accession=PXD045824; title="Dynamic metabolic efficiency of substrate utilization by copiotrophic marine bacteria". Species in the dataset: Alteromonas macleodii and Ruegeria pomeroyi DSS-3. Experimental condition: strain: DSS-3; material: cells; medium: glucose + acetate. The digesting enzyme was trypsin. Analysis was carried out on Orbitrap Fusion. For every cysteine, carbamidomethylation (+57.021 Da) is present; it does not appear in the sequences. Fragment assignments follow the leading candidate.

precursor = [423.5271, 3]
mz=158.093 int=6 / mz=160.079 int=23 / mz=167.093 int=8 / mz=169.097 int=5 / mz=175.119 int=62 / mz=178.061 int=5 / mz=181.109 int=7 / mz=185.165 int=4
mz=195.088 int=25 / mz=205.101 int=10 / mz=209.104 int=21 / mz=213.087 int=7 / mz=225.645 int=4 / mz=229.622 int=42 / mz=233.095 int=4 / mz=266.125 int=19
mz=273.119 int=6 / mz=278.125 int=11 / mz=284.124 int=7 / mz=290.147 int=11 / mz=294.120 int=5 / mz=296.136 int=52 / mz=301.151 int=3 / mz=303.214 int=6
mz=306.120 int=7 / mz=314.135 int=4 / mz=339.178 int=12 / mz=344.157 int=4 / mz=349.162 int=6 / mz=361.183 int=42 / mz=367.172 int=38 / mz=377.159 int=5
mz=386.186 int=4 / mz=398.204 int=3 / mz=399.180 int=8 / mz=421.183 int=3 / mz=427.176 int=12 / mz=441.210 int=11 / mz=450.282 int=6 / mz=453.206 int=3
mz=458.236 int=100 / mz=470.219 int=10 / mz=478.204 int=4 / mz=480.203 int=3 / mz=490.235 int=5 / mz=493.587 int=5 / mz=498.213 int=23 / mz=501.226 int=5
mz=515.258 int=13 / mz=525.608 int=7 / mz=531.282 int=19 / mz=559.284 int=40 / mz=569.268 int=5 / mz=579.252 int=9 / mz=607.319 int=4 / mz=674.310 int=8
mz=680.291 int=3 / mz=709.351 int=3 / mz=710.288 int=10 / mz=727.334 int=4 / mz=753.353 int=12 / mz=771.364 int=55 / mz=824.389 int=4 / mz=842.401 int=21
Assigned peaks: 175.119 = y1 +R, 290.147 = y2 +D, 361.183 = y3 +A, 458.236 = y4 +P, 229.622 = y4++, 559.284 = y5 +T, 674.310 = y6 +D, 771.364 = y7 +P, 386.186 = y7++, 842.401 = y8 +A, 490.235 = y9++ +H, 569.268 = y11++ +TG, 233.095 = b2 +MT, 427.176 = b4 +GH, 498.213 = b5 +A, 710.288 = b7 +PD, 158.093 = y1-NH3, 273.119 = y2-NH3, 344.157 = y3-NH3, 441.210 = y4-NH3, 753.353 = y7-H2O, 824.389 = y8-H2O, 480.203 = b5-H2O, 205.101 = a2, 399.180 = a4, 470.219 = a5, 167.093 = internal-GH-CO, 169.097 = internal-AP, 181.109 = internal-HA-CO, 195.088 = internal-GH, 209.104 = internal-HA, 213.087 = internal-PD, 266.125 = internal-GHA, 278.125 = internal-TGH-H2O, 284.124 = internal-APD, 296.136 = internal-TGH, 314.135 = internal-PDT, 367.172 = internal-TGHA, 421.183 = internal-HAPD
ID: MTGHAPDTPADR (very strong, 99%)
Modifications: none | Chemical formula: C51H81N17O19S | Mass error: -1.6 ppm | Protein match: Cell division protein FtsZ (ftsZ, Q5LU54) | Location: 489-500 | Precursor neutral mass: 1267.559 Da | Stretches of unproven order: none